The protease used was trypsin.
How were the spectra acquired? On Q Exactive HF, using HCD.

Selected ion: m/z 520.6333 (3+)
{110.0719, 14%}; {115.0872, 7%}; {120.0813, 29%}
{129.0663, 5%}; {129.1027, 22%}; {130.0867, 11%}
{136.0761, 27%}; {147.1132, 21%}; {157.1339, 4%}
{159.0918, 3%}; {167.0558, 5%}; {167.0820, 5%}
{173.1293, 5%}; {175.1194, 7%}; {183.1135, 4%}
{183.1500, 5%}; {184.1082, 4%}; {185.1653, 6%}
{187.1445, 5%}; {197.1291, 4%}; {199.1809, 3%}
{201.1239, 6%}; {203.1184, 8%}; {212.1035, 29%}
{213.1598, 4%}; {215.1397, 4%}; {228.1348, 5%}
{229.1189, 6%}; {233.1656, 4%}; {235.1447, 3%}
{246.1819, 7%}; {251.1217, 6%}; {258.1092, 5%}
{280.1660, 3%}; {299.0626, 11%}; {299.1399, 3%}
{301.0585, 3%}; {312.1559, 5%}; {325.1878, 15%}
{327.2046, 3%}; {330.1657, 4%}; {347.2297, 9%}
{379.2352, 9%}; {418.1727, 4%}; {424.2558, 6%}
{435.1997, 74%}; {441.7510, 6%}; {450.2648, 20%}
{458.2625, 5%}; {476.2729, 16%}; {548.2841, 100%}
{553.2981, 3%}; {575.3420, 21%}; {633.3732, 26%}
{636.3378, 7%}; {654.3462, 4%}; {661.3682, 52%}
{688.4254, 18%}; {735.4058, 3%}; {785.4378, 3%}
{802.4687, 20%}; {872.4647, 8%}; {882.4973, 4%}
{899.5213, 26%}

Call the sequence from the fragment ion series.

The 3+ precursor ion, m/z 520.6333, has neutral mass 1558.878 Da.

y-ion series, C-terminus onward, starting at 19.018 (water plus a proton):
y1 147.1132: +128.0954 = K
y2 246.1819: +99.0687 = V
y3 347.2297: +101.0478 = T
y4 476.2729: +129.0432 = E
y5 575.3420: +99.0691 = V
y6 688.4254: +113.0834 = L/I
y7 802.4687: +114.0433 = N
y8 899.5213: +97.0526 = P
Whole peptide (MH+) minus the last y ion: 660.36 = residues not identified by this step

The b ions, taken from the N-terminus, build up from a proton (1.007):
b? 435.1997: +434.1924 = residues not identified by this step
b? 548.2841: +113.0844 = L/I
b? 661.3682: +113.0841 = L/I
b? 872.4647: +211.0965 = a gap (could be N + P, in either order)

The steps fix [434.1924 Da]LLPNLVETVK, where a mass stands for residues that they leave open. I and L are not distinguished.

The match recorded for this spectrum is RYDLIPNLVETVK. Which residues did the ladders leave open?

Gap 434.1924 -> RYD (434.191)
The peptide's calculated mass is 1558.872 Da.

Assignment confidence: 99%
Interpreted peaks:
- 147.1132: y1
- 246.1819: y2
- 347.2297: y3
- 476.2729: y4
- 575.3420: y5
- 688.4254: y6
- 802.4687: y7
- 899.5213: y8
- 450.2648: y8^2
- 435.1997: b3
- 548.2841: b4
- 661.3682: b5
- 872.4647: b7
- 129.1027: y1-18
- 130.0867: y1-17
- 458.2625: y4-18
- 785.4378: y7-17
- 882.4973: y8-17
- 441.7510: y8-17^2
- 418.1727: b3-17
- 633.3732: a5
- 173.1293: int. TV-28
- 183.1135: int. TV-18
- 184.1082: int. PN-28
- 185.1653: int. LV-28
- 201.1239: int. TV
- 212.1035: int. PN
- 213.1598: int. LV
- 228.1348: int. NL
- 229.1189: int. DL
- 312.1559: int. VET-18
- 325.1878: int. IPN
- 327.2046: int. NLV
- 330.1657: int. VET
- 424.2558: int. PNLV
- 553.2981: int. PNLVE
- 654.3462: int. PNLVET
- 136.0761: imm Y